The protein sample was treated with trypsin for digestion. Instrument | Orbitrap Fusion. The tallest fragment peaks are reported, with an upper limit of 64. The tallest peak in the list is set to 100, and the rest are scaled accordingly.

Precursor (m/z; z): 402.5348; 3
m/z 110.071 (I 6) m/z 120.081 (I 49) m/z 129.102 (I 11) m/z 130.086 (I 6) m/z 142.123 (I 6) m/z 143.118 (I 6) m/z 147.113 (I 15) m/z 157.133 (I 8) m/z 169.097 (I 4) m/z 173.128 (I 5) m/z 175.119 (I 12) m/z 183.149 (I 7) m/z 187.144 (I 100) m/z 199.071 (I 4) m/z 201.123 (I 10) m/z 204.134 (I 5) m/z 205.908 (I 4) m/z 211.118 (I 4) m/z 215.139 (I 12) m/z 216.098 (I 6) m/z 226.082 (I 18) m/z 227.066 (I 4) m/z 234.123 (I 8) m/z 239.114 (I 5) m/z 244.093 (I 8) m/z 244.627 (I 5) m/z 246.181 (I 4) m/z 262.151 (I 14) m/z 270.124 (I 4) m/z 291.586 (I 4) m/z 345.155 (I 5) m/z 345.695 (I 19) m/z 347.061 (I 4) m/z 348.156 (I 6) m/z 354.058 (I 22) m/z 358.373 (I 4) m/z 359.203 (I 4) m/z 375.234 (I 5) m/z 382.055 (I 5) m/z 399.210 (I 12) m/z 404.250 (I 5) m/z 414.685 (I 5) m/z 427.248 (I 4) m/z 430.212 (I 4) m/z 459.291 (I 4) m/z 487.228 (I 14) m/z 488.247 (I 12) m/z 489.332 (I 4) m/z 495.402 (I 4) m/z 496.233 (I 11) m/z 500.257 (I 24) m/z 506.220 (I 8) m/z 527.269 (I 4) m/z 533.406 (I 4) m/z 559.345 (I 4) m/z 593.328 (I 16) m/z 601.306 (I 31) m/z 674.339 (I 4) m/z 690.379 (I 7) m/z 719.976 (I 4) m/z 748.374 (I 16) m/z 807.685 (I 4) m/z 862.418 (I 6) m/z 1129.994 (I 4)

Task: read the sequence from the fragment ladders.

Precursor m/z 402.5348, charge 3+, neutral mass 1204.583 Da.

y series, read from the C-terminus, beginning at water plus a proton (19.018):
y1 175.119: +156.101 = R
y2 262.151: +87.032 = S
y3 399.210: +137.059 = H
y4 500.257: +101.047 = T
y5 601.306: +101.049 = T
y6 748.374: +147.068 = F
y7 862.418: +114.044 = N
Step from the final y ion to the whole peptide (MH+): 343.17 = an unassigned stretch

That gives {343.17}NFTTHSR; these steps do not settle the rest.

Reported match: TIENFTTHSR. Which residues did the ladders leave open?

343.17: TIE, 343.174 by calculation
Its calculated mass is 1204.584 Da, and the precursor gives 1204.583.

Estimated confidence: near certain
Labelled peaks: 110.071 -> immonium H, 120.081 -> immonium F, 175.119 -> y1+, 187.144 -> a2+, 211.118 -> internal TH-CO, 215.139 -> b2+, 216.098 -> internal EN-CO, 226.082 -> internal EN-H2O, 239.114 -> internal TH, 244.093 -> internal EN, 262.151 -> y2+, 399.210 -> y3+, 487.228 -> y8-H2O++, 496.233 -> y8++, 500.257 -> y4+, 601.306 -> y5+, 748.374 -> y6+, 862.418 -> y7+